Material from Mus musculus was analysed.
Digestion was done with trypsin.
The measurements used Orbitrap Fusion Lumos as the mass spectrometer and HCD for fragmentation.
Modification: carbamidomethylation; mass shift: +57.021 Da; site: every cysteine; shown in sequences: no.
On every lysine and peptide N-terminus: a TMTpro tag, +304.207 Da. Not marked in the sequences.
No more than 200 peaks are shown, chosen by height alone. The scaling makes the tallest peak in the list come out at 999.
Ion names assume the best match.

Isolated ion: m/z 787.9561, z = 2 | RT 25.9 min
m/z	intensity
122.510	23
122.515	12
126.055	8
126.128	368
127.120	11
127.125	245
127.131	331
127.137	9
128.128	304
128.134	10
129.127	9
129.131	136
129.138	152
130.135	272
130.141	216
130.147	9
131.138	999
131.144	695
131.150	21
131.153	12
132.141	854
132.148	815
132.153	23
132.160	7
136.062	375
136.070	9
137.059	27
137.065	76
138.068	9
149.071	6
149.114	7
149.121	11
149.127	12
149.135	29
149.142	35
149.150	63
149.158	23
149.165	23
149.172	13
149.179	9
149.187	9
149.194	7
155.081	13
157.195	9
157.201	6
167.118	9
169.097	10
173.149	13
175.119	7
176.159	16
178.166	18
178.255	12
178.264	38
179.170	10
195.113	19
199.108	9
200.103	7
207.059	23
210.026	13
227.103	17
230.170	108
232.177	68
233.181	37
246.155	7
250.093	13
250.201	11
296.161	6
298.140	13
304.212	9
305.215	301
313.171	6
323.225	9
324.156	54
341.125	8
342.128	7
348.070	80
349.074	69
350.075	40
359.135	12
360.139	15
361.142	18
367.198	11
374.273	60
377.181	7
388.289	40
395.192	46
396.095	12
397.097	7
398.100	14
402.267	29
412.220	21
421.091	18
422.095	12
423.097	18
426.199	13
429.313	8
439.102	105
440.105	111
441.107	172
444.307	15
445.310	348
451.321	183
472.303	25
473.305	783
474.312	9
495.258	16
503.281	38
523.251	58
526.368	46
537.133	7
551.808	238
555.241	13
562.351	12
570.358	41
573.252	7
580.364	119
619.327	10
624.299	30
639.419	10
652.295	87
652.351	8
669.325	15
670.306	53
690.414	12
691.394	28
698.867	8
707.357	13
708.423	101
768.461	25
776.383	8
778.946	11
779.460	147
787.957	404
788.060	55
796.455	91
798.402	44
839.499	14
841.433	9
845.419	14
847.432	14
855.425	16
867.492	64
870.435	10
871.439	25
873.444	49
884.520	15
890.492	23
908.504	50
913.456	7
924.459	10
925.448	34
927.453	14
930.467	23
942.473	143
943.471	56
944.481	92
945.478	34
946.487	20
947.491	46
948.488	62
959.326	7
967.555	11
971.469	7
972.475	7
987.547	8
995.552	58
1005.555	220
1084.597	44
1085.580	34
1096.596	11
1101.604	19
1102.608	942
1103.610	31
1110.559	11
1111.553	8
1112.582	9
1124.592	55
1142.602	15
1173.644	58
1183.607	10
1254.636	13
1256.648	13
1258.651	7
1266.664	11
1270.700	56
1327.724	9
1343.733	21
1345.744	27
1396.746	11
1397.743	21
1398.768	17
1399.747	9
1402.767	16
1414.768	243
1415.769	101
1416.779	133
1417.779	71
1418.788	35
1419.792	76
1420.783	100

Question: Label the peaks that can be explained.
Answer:
reporter 131.138
y7 1102.608
reporter 132.141
reporter 132.148
b2 473.305
reporter 131.144
precursor++ 787.957
reporter 126.128
a2 445.310
reporter 127.131
reporter 128.128
tag ion 305.215
reporter 130.135
reporter 127.125
y7++ 551.808
y6 1005.555
reporter 130.141
y1 451.321
reporter 129.138
y4 779.460
reporter 129.131
y2 580.364
y3 708.423
b5 796.455
internal PPEAQE 652.295
b6 867.492
a1 374.273
internal PPEAQ 523.251
y8 1173.644
b7 995.552
b8 1124.592
internal PPE 324.156
y5 908.504
internal APPE 395.192
y7-H2O 1084.597
b3 570.358
y6++ 503.281
y7-NH3 1085.580
y7 iso1 1103.610
b1 402.267
y3-NH3 691.394
a5 768.461
reporter 132.153
y5-H2O 890.492
reporter 131.150
internal PP 195.113
internal PE 227.103
a6 839.499
internal PEA 298.140
internal PEAQ 426.199
internal PEAQE 555.241
y2-H2O 562.351
y3-H2O 690.414
a7 967.555
reporter 127.120
a8 1096.596
precursor-H2O++ 778.946
internal AP 169.097
reporter 128.134
reporter 127.137
reporter 129.127
internal PE-CO 199.108
internal PP-CO 167.118
b2 iso1 474.312
reporter 130.147
y6-H2O 987.547
internal AQ 200.103

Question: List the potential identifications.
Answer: PAPPEAQEK
Posterior probability: 99%
Also possible: none

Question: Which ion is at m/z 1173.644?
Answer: It is y8 at m/z 1173.644: the last 8 residues (APPEAQEK), charge 1+.

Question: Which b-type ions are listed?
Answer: b1, b2, b3, b5, b6, b7 and b8.

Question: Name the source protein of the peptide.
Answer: Cytochrome c oxidase copper chaperone (Cox17, P56394), residues 9 to 17.